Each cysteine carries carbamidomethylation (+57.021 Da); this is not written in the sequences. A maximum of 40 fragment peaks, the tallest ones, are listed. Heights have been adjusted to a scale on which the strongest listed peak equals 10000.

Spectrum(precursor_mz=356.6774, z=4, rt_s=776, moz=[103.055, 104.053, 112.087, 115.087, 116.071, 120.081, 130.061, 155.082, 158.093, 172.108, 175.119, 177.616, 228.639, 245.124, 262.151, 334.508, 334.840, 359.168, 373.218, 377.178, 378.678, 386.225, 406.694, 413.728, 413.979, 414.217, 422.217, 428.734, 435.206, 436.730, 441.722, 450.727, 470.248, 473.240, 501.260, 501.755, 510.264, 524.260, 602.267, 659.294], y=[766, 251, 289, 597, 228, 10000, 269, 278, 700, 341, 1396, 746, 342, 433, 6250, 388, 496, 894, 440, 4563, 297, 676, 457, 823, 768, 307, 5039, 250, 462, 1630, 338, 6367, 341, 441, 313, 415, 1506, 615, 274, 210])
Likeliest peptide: GR[Dimethyl]GMGR[Dimethyl]GDGFDSR (very low, 35%) / something else (moderate, 65%)
Measured neutral mass: 1422.680 Da
What each peak is: imm M at 104.053, imm R-NH3 at 112.087, imm F at 120.081, y1-NH3 at 158.093, y1 at 175.119, y2-NH3 at 245.124, y2 at 262.151, y3-H2O at 359.168, y3 at 377.178, b8^2+ at 422.217, b9-H2O^2+ at 441.722, b9^2+ at 450.727, b10^2+ at 524.260

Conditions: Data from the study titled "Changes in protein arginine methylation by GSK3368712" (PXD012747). Taxonomy: Homo sapiens. The study asks how inhibiting Type I protein arginine methyltransferases with GSK3368712 changes arginine methylation in cancer cell lines. Cells were treated with DMSO, GSK3368712, the PRMT5 inhibitor GSK3203591 or both for 4 days. Methylated peptides were enriched with antibodies against monomethyl, asymmetric dimethyl and symmetric dimethyl arginine. The peptides result from digestion with trypsin. Precursor fragmentation: HCD.